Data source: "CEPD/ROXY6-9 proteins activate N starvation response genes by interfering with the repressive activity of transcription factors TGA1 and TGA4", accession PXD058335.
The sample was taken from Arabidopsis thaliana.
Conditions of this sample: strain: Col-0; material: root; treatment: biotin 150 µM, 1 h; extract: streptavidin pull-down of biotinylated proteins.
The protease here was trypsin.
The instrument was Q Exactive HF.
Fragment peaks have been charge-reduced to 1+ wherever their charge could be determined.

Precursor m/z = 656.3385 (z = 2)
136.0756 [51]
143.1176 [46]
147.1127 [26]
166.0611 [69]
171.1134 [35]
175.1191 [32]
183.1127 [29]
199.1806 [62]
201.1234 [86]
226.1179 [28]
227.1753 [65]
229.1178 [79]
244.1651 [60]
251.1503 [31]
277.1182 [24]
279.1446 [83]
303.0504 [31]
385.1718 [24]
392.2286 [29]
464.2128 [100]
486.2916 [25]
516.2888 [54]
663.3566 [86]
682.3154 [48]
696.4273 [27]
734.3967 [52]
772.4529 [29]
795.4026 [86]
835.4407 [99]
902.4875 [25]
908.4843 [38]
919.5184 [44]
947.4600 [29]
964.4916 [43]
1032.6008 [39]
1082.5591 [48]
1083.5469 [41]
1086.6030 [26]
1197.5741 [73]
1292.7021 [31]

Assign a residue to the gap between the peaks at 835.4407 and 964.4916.
gap=129.0509; residue=glutamate (E); residue mass=129.0426

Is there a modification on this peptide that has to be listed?
No.

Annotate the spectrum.
175.1191 = y1 +R | 516.2888 = y5 | 663.3566 = y6 +F | 734.3967 = y7 +A | 835.4407 = y8 +T | 964.4916 = y9 +E | 201.1234 = b2 +LS | 947.4600 = y9-NH3 | 183.1127 = b2-H2O

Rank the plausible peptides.
LSFETAFGLNGR 0.99